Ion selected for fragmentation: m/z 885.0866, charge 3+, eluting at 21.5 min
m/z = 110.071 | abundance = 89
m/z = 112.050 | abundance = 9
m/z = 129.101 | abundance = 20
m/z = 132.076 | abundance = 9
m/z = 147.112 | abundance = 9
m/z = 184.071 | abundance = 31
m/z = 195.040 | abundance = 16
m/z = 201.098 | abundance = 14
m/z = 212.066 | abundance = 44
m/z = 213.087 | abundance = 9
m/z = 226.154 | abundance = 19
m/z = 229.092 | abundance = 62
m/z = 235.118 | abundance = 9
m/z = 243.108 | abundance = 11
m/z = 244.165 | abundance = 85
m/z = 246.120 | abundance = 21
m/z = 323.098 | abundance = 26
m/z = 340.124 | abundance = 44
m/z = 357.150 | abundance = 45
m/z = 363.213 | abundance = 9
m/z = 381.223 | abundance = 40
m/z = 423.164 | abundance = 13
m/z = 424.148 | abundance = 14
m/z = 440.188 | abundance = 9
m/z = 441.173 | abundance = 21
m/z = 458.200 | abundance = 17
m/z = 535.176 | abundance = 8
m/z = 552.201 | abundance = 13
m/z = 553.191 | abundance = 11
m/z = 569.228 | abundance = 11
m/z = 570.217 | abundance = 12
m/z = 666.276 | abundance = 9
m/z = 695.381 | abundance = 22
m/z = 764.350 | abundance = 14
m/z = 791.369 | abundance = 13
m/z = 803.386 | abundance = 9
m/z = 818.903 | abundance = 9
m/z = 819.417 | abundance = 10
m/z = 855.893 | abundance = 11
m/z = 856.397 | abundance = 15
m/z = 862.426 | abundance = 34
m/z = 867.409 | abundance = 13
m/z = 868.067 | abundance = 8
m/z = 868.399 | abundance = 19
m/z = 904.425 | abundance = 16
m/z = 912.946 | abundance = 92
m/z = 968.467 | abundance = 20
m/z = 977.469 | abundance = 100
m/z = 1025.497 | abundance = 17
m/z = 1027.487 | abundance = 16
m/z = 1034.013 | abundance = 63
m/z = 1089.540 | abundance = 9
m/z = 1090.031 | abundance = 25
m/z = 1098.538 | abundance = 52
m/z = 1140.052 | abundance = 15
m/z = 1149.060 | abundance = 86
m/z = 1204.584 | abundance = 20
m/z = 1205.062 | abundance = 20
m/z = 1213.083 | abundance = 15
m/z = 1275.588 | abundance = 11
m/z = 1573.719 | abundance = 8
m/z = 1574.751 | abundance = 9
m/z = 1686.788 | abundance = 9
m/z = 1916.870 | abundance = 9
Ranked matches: {"NNQTELETSNNRENNTVSNIHPK": "99%"}
Mods: none; Calculated monoisotopic mass: 2652.2488 Da; Precursor mass error: -4.1 ppm; Share of listed intensity explained: 75%; Precursor neutral mass: 2652.238 Da
Assigned peaks:
m/z = 110.071 | abundance = 89 | id = immonium H
m/z = 112.050 | abundance = 9 | id = ?
m/z = 129.101 | abundance = 20 | id = y1-H2O
m/z = 132.076 | abundance = 9 | id = ?
m/z = 147.112 | abundance = 9 | id = y1
m/z = 184.071 | abundance = 31 | id = ?
m/z = 195.040 | abundance = 16 | id = ?
m/z = 201.098 | abundance = 14 | id = a2
m/z = 212.066 | abundance = 44 | id = b2-NH3
m/z = 213.087 | abundance = 9 | id = ?
m/z = 226.154 | abundance = 19 | id = y2-H2O
m/z = 229.092 | abundance = 62 | id = b2
m/z = 235.118 | abundance = 9 | id = internal HP
m/z = 243.108 | abundance = 11 | id = internal NQ
m/z = 244.165 | abundance = 85 | id = y2
m/z = 246.120 | abundance = 21 | id = ?
m/z = 323.098 | abundance = 26 | id = ?
m/z = 340.124 | abundance = 44 | id = b3-NH3
m/z = 357.150 | abundance = 45 | id = b3
m/z = 363.213 | abundance = 9 | id = y3-H2O
m/z = 381.223 | abundance = 40 | id = y3
m/z = 423.164 | abundance = 13 | id = ?
m/z = 424.148 | abundance = 14 | id = ?
m/z = 440.188 | abundance = 9 | id = b4-H2O
m/z = 441.173 | abundance = 21 | id = b4-NH3
m/z = 458.200 | abundance = 17 | id = b4
m/z = 535.176 | abundance = 8 | id = ?
m/z = 552.201 | abundance = 13 | id = ?
m/z = 553.191 | abundance = 11 | id = ?
m/z = 569.228 | abundance = 11 | id = b5-H2O
m/z = 570.217 | abundance = 12 | id = b5-NH3
m/z = 666.276 | abundance = 9 | id = ?
m/z = 695.381 | abundance = 22 | id = y6
m/z = 764.350 | abundance = 14 | id = ?
m/z = 791.369 | abundance = 13 | id = ?
m/z = 803.386 | abundance = 9 | id = ?
m/z = 818.903 | abundance = 9 | id = y14++
m/z = 819.417 | abundance = 10 | id = ?
m/z = 855.893 | abundance = 11 | id = ?
m/z = 856.397 | abundance = 15 | id = ?
m/z = 862.426 | abundance = 34 | id = y15++
m/z = 867.409 | abundance = 13 | id = ?
m/z = 868.067 | abundance = 8 | id = ?
m/z = 868.399 | abundance = 19 | id = ?
m/z = 904.425 | abundance = 16 | id = y16-NH3++
m/z = 912.946 | abundance = 92 | id = y16++
m/z = 968.467 | abundance = 20 | id = y17-H2O++
m/z = 977.469 | abundance = 100 | id = y17++
m/z = 1025.497 | abundance = 17 | id = y18-NH3++
m/z = 1027.487 | abundance = 16 | id = ?
m/z = 1034.013 | abundance = 63 | id = y18++
m/z = 1089.540 | abundance = 9 | id = y19-H2O++
m/z = 1090.031 | abundance = 25 | id = y19-NH3++
m/z = 1098.538 | abundance = 52 | id = y19++
m/z = 1140.052 | abundance = 15 | id = y20-H2O++
m/z = 1149.060 | abundance = 86 | id = y20++
m/z = 1204.584 | abundance = 20 | id = y21-NH3++
m/z = 1205.062 | abundance = 20 | id = ?
m/z = 1213.083 | abundance = 15 | id = y21++
m/z = 1275.588 | abundance = 11 | id = ?
m/z = 1573.719 | abundance = 8 | id = ?
m/z = 1574.751 | abundance = 9 | id = ?
m/z = 1686.788 | abundance = 9 | id = ?
m/z = 1916.870 | abundance = 9 | id = ?

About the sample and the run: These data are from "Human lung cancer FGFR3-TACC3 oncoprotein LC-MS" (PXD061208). The sample was taken from Homo sapiens. The study looks for interaction partners that may mediate oncogenesis driven by the FGFR3-TACC3 fusion in lung cancer. FLAG immunoprecipitates from A549 cells expressing FGFR3 or one of two FGFR3-TACC3 fusion variants (FTS, FTL) were analysed by label-free quantitative proteomics. Recorded for this sample: strain: A549; material: cell lysate immunoprecipitate; genotype: FGFR3 overexpression; extract: anti-FLAG immunoprecipitation. Proteolysis was carried out with trypsin. Recorded with HCD fragmentation (instrument: Orbitrap Exploris 480).